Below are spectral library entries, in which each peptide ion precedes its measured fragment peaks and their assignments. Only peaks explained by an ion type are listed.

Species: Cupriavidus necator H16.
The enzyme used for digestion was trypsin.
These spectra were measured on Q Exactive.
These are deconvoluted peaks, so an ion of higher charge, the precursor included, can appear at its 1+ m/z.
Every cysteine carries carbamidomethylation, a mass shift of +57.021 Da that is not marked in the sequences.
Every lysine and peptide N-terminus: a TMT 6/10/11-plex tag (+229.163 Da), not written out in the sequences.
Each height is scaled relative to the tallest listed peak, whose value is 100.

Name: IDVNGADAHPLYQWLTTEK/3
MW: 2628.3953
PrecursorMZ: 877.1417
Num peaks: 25
110.072 100 imm. H
136.077 20 imm. Y
159.093 27 imm. W
183.150 17 internal PL-CO
211.145 24 internal PL
230.171 59 intact tag
376.278 41 y1
502.268 11 internal PLYQ
505.320 21 y2
557.352 12 b3
606.368 21 y3
707.416 41 y4
820.499 29 y5
914.480 70 b7
985.517 69 b8
1006.581 28 y6
1094.584 35 a9
1122.578 66 b9
1134.640 16 y7
1219.632 11 b10
1297.701 16 y8
1304.719 12 a11
1332.713 17 b11
1507.841 13 y10
1623.838 12 b13
Probability: 0.99

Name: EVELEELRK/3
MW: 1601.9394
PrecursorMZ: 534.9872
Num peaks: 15
102.056 14 imm. E
112.088 6 imm. R-NH3
230.172 71 intact tag
359.214 9 b1
376.278 42 y1
458.282 7 b2
515.353 6 y2-NH3
587.326 18 b3
645.465 28 y3
700.411 10 b4
774.509 7 y4
829.451 12 b5
958.496 8 b6
1016.638 8 y6
1602.949 100 p
Probability: 0.99

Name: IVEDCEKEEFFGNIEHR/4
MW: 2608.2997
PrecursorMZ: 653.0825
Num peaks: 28
102.056 27 imm. E
110.072 52 imm. H
120.082 100 imm. F
133.044 11 imm. C(cam)
175.120 38 y1
230.172 75 intact tag
312.180 26 y2
343.256 18 b1
441.222 14 y3
442.325 18 b2
487.311 11 internal EK
554.307 7 y4
571.368 19 b3
616.352 7 internal EKE
668.345 8 y5
686.394 27 b4
708.344 7 y6-NH3
725.371 33 y6
846.427 7 b5
872.440 19 y7
1019.511 8 y8
1332.726 25 b7
1433.774 9 a8
1461.767 29 b8
1562.816 16 a9
1590.811 49 b9
1709.888 14 a10
1737.880 18 b10
Probability: 0.99

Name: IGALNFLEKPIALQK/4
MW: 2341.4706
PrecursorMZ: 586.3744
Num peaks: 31
102.056 5 imm. E
120.082 100 imm. F
183.150 18 internal PI-CO
211.145 10 internal PI
230.172 78 intact tag
282.184 11 internal PIA
343.255 7 b1
376.278 39 y1
400.278 11 b2
443.320 7 a3
471.316 51 b3
487.310 44 y2-NH3
504.336 34 y2
584.400 33 b4
600.394 10 y3-NH3
617.420 20 y3
670.447 10 y4-H2O
688.461 24 y4
697.444 7 internal LEKP
698.442 95 b5
817.513 8 a6
828.022 5 b11^2
845.511 27 b6
898.593 28 y6
1087.638 5 b8
1255.857 27 y7
1384.898 45 y8
1427.867 7 b9-NH3
1444.903 26 b9
1497.976 20 y9
1627.041 7 y10-H2O
Probability: 0.99

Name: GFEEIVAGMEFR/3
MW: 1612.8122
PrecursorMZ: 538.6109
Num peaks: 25
102.056 11 imm. E
104.054 8 imm. M
120.082 14 imm. F
158.094 9 y1-NH3
161.076 4 internal GM-CO
175.120 15 y1
189.071 4 internal GM
230.172 13 intact tag
287.193 4 b1
305.163 9 y2-NH3
318.114 4 internal GME
322.190 21 y2
406.269 5 a2
434.263 8 b2
451.233 6 y3
535.311 7 a3
563.306 27 b3
582.273 4 y4
639.294 34 y5
664.353 21 a4
692.349 100 b4
710.332 41 y6
777.438 10 a5
805.432 34 b5
809.400 12 y7
Probability: 0.99

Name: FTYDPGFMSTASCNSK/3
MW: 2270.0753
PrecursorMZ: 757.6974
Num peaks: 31
104.054 22 imm. M
120.082 100 imm. F
133.044 4 imm. C(cam)
136.077 3 imm. Y
155.083 9 internal PG
230.172 27 intact tag
248.072 4 internal SC
302.152 6 internal PGF
349.246 3 a1
376.278 19 y1
377.241 7 b1
463.310 21 y2
478.289 9 b2
560.326 6 y3-NH3
577.353 23 y3
613.357 2 a3
641.352 8 b3
720.357 5 y4-NH3
737.383 17 y4
807.389 4 y5-NH3
824.415 32 y5
853.433 5 b5
882.458 3 a6
892.444 4 b6-H2O
895.452 12 y6
910.453 73 b6
996.501 6 y7
1029.528 15 a7
1057.522 36 b7
1083.533 7 y8
1188.563 4 b8
Probability: 0.99